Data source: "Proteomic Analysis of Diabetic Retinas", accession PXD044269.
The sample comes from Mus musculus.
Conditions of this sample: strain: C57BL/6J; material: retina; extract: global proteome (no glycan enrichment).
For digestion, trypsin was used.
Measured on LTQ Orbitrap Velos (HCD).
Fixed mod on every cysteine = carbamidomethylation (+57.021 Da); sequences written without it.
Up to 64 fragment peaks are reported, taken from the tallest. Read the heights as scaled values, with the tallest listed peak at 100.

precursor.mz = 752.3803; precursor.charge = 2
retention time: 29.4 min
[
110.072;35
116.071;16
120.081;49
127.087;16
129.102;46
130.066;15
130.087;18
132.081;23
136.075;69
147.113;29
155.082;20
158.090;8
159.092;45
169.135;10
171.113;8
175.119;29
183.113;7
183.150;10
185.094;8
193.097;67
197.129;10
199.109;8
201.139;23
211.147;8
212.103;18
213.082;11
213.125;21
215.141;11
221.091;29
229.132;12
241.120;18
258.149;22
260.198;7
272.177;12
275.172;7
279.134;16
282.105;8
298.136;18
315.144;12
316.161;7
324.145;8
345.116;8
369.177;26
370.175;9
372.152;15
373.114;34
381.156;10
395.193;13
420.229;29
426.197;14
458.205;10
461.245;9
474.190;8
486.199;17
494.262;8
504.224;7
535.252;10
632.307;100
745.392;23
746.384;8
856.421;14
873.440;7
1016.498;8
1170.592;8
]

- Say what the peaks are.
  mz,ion
147.113,y1
260.198,y2
420.229,y3
535.252,y4
632.307,y5
745.392,y6
873.440,y7
1016.498,y8
1170.592,y10
221.091,b2
129.102,y1-H2O
130.087,y1-NH3
856.421,y7-NH3
316.161,b3-H2O
193.097,a2
369.177,int(PE(me)Q)
426.197,int(GPE(me)Q)
486.199,int(LPDC)
136.075,immonium Y

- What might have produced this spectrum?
  GYLGPE(me)QLPDCLK
Confidence: 90%
Also possible: n/a

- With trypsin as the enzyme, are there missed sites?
  Zero missed sites.